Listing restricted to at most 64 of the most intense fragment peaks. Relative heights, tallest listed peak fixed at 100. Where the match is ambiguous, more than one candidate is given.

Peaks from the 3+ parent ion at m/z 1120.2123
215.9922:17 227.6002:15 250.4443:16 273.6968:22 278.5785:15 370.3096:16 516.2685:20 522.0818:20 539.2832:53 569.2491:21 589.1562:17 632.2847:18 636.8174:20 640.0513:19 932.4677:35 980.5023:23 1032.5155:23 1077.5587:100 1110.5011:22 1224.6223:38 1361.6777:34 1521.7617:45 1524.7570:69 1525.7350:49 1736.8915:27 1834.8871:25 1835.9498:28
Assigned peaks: 980.5023 (y9) | 1077.5587 (y10) | 539.2832 (y10++) | 1224.6223 (y11) | 1521.7617 (y14) | 1834.8871 (y17) | 932.4677 (b10) | 516.2685 (b11++) | 1361.6777 (b15) | 1524.7570 (b16) | 636.8174 (b14-H2O++)
First choice: [Acetyl]-AERPGPPGGAVSATAYPDTPAEFPPHLQAGAMR
Estimated probability: 0.90
Other contenders: none found
Chemical formula: C148H224N42O46S; Mass error: -1.5 ppm; Cleavages seen: 8 of 32; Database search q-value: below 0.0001; Observed mass: 3357.615 Da; Order not fixed by the main ion series: A1-A10, S12-A15, P17-T19, P20-E22, P25-R33

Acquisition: Species sampled: Homo sapiens. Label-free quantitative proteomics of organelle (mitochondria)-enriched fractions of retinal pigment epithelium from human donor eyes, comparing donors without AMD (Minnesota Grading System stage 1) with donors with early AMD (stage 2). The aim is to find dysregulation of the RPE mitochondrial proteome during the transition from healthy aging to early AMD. Recorded for this sample: material: retinal pigment epithelium, organelle-enriched fraction; clinical group: early AMD (Minnesota Grading System stage 2). Digestion enzyme: trypsin. Instrument | Orbitrap Fusion Lumos.